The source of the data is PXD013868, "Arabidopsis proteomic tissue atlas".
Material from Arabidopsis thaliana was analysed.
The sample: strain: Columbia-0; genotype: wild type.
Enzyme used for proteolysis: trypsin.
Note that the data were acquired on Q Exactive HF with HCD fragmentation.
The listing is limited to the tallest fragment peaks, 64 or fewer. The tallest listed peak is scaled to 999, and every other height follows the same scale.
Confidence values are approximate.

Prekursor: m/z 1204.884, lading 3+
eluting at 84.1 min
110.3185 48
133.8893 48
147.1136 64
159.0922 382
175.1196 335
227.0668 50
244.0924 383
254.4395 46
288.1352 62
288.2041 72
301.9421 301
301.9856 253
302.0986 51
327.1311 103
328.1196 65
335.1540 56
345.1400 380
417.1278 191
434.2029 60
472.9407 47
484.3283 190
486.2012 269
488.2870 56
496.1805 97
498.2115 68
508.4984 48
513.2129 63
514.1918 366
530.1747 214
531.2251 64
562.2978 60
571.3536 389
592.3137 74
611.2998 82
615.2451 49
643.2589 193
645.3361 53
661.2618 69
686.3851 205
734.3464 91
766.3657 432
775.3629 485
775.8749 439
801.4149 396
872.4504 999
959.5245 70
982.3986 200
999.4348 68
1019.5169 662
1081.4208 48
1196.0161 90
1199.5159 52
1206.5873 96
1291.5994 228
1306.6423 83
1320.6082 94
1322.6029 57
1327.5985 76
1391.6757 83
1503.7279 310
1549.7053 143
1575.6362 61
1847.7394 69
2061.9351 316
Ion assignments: y1 (175.1196) | y2 (288.2041) | y4 (484.3283) | y5 (571.3536) | y6 (686.3851) | y7 (801.4149) | y8 (872.4504) | y9 (1019.5169) | y11 (1306.6423) | y13 (1549.7053) | y13++ (775.3629) | y13-H2O++ (766.3657) | b20-NH3++ (1196.0161) | int QD (244.0924) | int TW (288.1352) | int ADD (302.0986) | int QDT-H2O (327.1311) | int QDT (345.1400) | int LFIN (488.2870) | int QDTW (531.2251) | imm(W) (159.0922)
Sequence: QNGLFINSC[+57.0215]FAHC[+57.0215]QTERQDTWFADDSPVIR (90%)
Modified residues: carbamidomethylation on C9 and carbamidomethylation on C13
Chemical formula: C156H230N46O50S2
Calculated monoisotopic mass: 3611.6310 Da
Matched intensity: 53%
Order not fixed by the main ion series: Q1-R17, Q18-D19, T20-W21, P27-V28